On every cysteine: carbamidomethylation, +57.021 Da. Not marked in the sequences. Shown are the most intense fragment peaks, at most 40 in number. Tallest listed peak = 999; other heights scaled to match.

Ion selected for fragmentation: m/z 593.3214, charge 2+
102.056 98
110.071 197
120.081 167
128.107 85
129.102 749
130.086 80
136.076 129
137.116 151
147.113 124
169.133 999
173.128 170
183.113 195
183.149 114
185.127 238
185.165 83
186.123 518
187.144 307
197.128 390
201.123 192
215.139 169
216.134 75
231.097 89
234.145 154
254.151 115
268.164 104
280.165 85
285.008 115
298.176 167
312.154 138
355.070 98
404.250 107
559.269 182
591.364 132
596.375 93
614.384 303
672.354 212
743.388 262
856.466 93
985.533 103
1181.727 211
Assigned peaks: 102.06 [imm(E)] | 173.13 [a2] | 183.11 [b2-H2O] | 185.13 [y1] | 201.12 [b2] | 312.15 [b3-H2O] | 559.27 [y5] | 672.35 [y6] | 743.39 [y7] | 856.47 [y8]
Assignment: VTELALTASDR(+10.01), 99%
Chemical formula: C43[13C]6H86N10[15N]4O19
Calculated monoisotopic mass: 1184.6276 Da
Precursor error: +0.5 ppm
Species: Homo sapiens
Observed mass: 1184.628 Da

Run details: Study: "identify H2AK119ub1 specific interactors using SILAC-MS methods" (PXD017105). The sample was taken from Homo sapiens. Conditions of this sample: strain: HEK293T; material: nuclear extract pull-down; extract: mononucleosome pull-down, in-gel digest; bait: H2AK119ub1 mononucleosome and unmodified H2A mononucleosome mixed. Cleaved with trypsin. Data were collected with HCD fragmentation on Q Exactive.